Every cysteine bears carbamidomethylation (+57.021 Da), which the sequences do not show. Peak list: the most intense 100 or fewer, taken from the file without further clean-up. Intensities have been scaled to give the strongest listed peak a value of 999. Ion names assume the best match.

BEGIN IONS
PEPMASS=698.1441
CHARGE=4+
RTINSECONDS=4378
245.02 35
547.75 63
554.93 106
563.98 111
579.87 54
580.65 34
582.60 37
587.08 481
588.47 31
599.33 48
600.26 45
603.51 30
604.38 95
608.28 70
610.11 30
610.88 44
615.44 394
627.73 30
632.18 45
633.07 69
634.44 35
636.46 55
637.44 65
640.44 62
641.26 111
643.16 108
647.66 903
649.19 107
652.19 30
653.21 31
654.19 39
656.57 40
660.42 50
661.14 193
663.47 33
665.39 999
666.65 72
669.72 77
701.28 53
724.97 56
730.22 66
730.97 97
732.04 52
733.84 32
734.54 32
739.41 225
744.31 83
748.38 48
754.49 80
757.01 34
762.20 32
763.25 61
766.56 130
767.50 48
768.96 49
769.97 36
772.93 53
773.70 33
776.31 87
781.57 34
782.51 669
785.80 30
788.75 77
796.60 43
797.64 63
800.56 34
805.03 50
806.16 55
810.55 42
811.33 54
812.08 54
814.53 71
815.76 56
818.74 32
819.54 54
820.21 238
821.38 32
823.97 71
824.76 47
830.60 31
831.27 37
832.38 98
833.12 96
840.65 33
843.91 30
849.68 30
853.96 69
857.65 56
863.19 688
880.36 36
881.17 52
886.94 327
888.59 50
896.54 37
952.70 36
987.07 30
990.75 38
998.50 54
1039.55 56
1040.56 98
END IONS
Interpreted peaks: 811.33 y(7), 641.26 y(11)^2, 832.38 y(15)^2, 245.02 b(2) +DE, 814.53 b(7), 998.50 b(9) +AL, 563.98 b(10)^2 +K, 649.19 b(12)^2 +AV, 833.12 b(15)^2 +VIR, 782.51 b(21)^3, 820.21 b(22)^3 +L, 863.19 b(23)^3 +E, 886.94 b(24)^3 +A
ID: DELKKSLALKAVVIREGQVHELEAN (confidence 0.98)
PTMs: none
Elemental formula: C122H209N35O39
Theoretical neutral mass: 2788.5447 Da
Precursor error: +0.9 ppm
Intensity explained: 26%
Bond coverage: 12 of 24
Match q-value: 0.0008

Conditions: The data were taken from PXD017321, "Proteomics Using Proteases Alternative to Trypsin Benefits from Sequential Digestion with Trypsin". Sample organism: Schizosaccharomyces pombe OY26. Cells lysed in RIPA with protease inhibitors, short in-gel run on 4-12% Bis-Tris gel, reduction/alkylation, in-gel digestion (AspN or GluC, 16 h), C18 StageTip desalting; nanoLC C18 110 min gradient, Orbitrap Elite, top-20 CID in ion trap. Conditions of this sample: strain: oy26; material: whole cell lysate; extract: in-gel digest with AspN. The peptides come from proteins digested with Asp-N. The instrument was LTQ Orbitrap Elite, and the fragmentation method was CID. Fragment m/z values are accurate only to about 0.5.